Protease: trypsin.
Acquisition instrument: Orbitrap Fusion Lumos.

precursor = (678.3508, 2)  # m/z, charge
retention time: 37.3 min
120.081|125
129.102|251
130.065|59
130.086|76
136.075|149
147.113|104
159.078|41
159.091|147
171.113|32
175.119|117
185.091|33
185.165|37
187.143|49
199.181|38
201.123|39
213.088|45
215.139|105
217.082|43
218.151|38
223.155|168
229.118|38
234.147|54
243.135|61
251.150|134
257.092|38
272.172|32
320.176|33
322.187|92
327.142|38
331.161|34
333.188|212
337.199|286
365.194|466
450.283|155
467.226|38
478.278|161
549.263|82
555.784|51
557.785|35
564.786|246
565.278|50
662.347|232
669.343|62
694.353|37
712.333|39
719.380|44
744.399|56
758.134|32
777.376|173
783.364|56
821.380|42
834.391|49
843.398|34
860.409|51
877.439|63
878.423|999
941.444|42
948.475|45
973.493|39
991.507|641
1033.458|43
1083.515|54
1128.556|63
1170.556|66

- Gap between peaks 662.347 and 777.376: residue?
  Gap 115.029: aspartate (D), residue mass 115.027.

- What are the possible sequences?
  GGLHITDITN(deam)ASR, 98%

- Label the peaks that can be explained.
  159.078 AS internal; 171.113 GL internal; 175.119 y1; 187.143 IT-28 internal; 201.123 DI-28 internal; 215.139 IT internal; 217.082 TD internal; 223.155 LH-28 internal; 229.118 DI internal; 251.150 LH internal; 333.188 y3; 337.199 a4; 365.194 b4; 450.283 a5; 467.226 HITD internal; 478.278 b5; 549.263 y5; 555.784 y10-18(2+); 564.786 y10(2+); 662.347 y6; 669.343 precursor-18(2+); 694.353 b7; 777.376 y7; 860.409 y8-18; 878.423 y8; 973.493 y9-18; 991.507 y9; 1128.556 y10

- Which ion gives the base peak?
  At m/z 878.423: y8, corresponding to the last 8 residues (TDITNASR), charge 1+.

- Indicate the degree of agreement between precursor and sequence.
  Theoretical m/z = 678.3493, thus error = +2.2 ppm.

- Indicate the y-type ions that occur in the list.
  y1, y3, y5, y6, y7, y8, y9 and y10.